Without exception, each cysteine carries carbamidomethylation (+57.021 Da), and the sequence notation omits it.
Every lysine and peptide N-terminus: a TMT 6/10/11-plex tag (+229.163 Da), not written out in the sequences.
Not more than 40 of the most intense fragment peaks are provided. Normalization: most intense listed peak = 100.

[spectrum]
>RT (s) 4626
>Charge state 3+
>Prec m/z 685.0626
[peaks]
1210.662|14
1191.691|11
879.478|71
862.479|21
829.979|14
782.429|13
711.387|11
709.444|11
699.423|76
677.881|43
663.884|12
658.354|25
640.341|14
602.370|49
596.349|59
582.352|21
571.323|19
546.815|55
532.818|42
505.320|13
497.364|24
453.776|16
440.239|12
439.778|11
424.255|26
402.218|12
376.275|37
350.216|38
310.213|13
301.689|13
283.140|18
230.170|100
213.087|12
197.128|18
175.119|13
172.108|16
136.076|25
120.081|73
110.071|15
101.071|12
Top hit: GDKFWVYPPEK
Est. probability: 99%
Could also be: n/a
Modified residues: only the fixed ones
Molecular formula: C91[13C]12H152N17[15N]3O23
Intensity explained: 58%
Backbone bonds with an ion: 8 of 10
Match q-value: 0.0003
From protein: Hemopexin (HPX, Q3SZV7)
Protein positions: 115-125
Measured neutral mass: 2052.166 Da
Order not fixed by the main ion series: G1-D2, K3-F4
Ions assigned:
120.081  imm(F)
136.076  imm(Y)
230.170  intact tag
301.689  y3^2
350.216  y4^2
376.275  y1
402.218  b2
453.776  b4^2
505.320  y2
546.815  b5^2
596.349  b6^2
602.370  y3
677.881  b7^2
699.423  y4
862.479  y5
1191.691  b6

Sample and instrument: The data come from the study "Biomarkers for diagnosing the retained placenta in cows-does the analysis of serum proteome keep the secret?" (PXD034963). The material is from Bos taurus. Experimental condition: material: serum; time: 12-24 h after calving; mixed groups: retained placenta and physiologic puerperium samples plus pooled internal standard. Peptides were produced with trypsin as the protease. Mass spectrometer: Q Exactive.